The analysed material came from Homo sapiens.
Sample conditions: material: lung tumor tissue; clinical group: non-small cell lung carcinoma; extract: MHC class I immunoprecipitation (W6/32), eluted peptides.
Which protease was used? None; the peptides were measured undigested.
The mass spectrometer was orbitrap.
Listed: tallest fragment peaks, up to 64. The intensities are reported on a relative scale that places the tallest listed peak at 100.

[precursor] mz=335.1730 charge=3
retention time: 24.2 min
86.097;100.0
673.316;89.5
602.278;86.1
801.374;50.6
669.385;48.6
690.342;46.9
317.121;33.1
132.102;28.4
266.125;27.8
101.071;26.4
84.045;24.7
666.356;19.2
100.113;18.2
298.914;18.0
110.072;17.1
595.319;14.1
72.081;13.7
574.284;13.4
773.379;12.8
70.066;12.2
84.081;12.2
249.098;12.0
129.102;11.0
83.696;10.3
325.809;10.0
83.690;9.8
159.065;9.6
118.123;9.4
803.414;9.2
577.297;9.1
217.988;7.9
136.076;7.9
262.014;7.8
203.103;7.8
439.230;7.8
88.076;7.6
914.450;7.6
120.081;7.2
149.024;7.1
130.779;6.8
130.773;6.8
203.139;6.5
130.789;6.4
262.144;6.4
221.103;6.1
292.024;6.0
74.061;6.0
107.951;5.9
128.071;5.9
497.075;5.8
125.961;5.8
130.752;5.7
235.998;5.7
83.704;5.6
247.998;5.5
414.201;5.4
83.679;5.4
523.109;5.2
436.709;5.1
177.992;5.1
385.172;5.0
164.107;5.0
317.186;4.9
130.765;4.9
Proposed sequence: HQHQAAQAL
Estimated probability: 0.99
Also possible: nothing close
PTMs: none | Precursor error: -2.3 ppm | Share of listed intensity explained: 50%
Matched peaks:
m/z 84.045: Imm-Q-17
m/z 86.097: Imm-L/I
m/z 101.071: Imm-Q
m/z 110.072: Imm-H
m/z 132.102: y1
m/z 203.139: y2
m/z 249.098: b2-17
m/z 266.125: b2
m/z 385.172: b3-18
m/z 436.709: b8^2
m/z 574.284: a5
m/z 602.278: b5
m/z 673.316: b6
m/z 773.379: a7
m/z 801.374: b7